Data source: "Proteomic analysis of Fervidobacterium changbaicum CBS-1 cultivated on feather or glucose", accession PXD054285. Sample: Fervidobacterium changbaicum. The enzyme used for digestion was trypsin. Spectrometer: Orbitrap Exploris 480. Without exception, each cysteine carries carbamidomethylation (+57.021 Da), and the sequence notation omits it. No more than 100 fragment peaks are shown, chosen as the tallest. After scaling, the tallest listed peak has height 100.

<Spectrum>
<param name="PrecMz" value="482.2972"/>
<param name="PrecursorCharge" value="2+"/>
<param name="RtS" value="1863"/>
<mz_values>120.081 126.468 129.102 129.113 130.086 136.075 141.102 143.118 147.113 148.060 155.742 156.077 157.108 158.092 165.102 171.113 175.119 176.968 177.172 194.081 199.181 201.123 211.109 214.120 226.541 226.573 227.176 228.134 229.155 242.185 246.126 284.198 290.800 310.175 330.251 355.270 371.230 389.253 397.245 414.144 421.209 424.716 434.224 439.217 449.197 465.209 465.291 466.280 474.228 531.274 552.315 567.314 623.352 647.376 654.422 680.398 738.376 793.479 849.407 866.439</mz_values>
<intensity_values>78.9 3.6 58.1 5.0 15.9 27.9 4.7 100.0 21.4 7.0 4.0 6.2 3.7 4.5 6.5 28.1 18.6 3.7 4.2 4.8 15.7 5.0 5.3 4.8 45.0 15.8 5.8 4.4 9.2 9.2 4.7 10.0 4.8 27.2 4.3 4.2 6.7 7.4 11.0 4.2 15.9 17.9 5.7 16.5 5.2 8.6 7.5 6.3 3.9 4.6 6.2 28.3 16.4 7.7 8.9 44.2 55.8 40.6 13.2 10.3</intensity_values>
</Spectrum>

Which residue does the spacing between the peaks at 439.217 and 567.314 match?
The interval measures 128.097 and matches lysine (K), residue mass 128.095.

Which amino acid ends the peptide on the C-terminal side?
Lysine, i.e. K.

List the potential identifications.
{"GIILKEYK": 0.99}

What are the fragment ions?
129.102 → y1-H2O
130.086 → y1-NH3
136.075 → Y immonium
143.118 → a2
147.113 → y1
171.113 → b2
199.181 → internal-II-CO
227.176 → internal-II
242.185 → internal-LK
284.198 → b3
310.175 → y2
355.270 → internal-ILK
371.230 → internal-LKE
397.245 → y6²⁺
421.209 → y3-H2O
439.217 → y3
567.314 → y4
654.422 → b6
680.398 → y5
793.479 → y6

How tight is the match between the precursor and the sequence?
Taking 482.2973 as the calculated m/z, the error equals -0.2 ppm.